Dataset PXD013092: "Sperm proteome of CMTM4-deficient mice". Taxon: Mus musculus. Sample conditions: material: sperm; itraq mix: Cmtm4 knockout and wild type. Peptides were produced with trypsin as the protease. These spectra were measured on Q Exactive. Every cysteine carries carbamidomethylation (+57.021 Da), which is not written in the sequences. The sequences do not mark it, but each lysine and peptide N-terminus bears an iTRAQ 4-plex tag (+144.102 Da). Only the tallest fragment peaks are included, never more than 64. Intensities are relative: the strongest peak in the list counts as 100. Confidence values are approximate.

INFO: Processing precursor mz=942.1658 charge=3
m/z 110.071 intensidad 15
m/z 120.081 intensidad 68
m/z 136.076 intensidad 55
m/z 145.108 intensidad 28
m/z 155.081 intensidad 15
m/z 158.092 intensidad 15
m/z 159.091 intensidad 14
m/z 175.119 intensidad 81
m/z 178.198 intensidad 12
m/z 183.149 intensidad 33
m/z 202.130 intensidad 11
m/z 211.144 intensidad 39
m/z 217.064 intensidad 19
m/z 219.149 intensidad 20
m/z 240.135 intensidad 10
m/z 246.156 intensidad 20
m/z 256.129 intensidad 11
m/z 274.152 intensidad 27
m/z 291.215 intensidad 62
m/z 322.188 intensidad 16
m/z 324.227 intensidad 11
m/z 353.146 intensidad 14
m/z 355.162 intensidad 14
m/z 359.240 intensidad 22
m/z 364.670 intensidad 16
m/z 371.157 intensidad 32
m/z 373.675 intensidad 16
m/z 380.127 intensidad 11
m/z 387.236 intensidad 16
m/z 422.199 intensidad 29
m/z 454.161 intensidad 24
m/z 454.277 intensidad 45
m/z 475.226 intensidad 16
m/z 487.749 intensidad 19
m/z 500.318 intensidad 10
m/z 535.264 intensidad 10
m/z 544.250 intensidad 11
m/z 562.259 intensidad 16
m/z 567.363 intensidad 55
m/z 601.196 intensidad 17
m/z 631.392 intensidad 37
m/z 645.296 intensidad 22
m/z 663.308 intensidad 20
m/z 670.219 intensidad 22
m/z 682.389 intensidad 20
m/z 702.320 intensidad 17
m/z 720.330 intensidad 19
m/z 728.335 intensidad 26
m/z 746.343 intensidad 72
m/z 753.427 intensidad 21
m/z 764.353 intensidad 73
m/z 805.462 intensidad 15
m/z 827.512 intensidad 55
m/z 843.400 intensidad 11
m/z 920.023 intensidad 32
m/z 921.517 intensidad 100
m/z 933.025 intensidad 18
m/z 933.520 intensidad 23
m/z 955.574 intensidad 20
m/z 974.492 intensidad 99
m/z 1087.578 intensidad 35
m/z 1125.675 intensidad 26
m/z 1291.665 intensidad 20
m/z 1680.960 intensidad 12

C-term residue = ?
K, that is, lysine.

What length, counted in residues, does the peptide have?
The peptide is 24 residues long.

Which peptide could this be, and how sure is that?
#1 ESNSTTPLIFVLSPGTDPAADLYK, firm, 99%

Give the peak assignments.
y1: 291.215
y2: 454.277
y3: 567.363
y4: 682.389
y5: 753.427
y7: 921.517
y11: 1291.665
b1: 274.152
b3: 475.226
b4: 562.259
b5: 663.308
b6: 764.353
b8: 974.492
b9: 1087.578
b4-H2O: 544.250
b5-H2O: 645.296
b6-H2O: 746.343
b7-H2O: 843.400
a1: 246.156
int. PG: 155.081
int. PL-CO: 183.149
int. PL: 211.144
int. PAA: 240.135
int. PGT: 256.129
int. PLI: 324.227
int. DPAA: 355.162
int. PGTD: 371.157
immonium F: 120.081
immonium Y: 136.076
intact tag: 145.108

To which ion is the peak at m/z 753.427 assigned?
That's y5 at m/z 753.427, in other words the last 5 residues (ADLYK), charge 1+.

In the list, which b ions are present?
b1, b3, b4, b5, b6, b8 and b9.

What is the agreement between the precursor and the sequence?
The computed m/z is 942.1668; the error is therefore -1.1 ppm.

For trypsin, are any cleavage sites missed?
Zero missed sites.